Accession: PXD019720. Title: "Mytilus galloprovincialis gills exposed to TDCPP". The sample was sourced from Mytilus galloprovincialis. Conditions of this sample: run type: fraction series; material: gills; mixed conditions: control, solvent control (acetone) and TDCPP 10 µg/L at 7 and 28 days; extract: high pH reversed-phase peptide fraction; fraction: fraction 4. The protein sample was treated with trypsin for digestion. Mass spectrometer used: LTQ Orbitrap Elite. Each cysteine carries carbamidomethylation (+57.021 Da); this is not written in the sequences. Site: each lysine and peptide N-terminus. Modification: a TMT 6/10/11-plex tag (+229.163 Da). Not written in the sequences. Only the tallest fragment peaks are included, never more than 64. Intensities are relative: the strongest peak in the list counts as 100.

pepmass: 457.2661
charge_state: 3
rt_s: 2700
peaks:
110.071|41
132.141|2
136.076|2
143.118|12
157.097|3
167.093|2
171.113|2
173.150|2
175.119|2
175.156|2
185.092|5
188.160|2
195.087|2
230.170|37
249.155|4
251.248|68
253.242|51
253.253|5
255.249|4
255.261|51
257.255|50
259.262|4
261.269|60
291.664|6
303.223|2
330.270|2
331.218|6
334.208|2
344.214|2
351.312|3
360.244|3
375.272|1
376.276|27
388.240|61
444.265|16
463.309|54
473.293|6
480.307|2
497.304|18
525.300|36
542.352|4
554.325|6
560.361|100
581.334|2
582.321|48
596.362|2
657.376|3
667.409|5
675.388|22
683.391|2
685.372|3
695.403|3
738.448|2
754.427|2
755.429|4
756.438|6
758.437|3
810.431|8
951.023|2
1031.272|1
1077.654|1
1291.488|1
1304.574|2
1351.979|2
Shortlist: {"TGHGIDPSK": 0.99}
PTMs: only the fixed ones | Molecular formula: C54[13C]8H102N14[15N]2O18 | Matched intensity: 58% | Bond coverage: 8 of 8 | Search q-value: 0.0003 | Neutral mass: 1368.776 Da | Residues the ladder does not order: none
What each peak is:
mz,ion
376.276,y1+
463.309,y2+
560.361,y3+
675.388,y4+
331.218,b1+
388.240,b2+
525.300,b3+
582.321,b4+
291.664,b4++
695.403,b5+
810.431,b6+
542.352,y3-H2O+
657.376,y4-H2O+
303.223,a1+
360.244,a2+
497.304,a3+
554.325,a4+
667.409,a5+
143.118,int(GI-CO)
157.097,int(PS-CO)
167.093,int(GH-CO)
171.113,int(GI)
185.092,int(PS)
195.087,int(GH)
110.071,immonium H
230.170,whole tag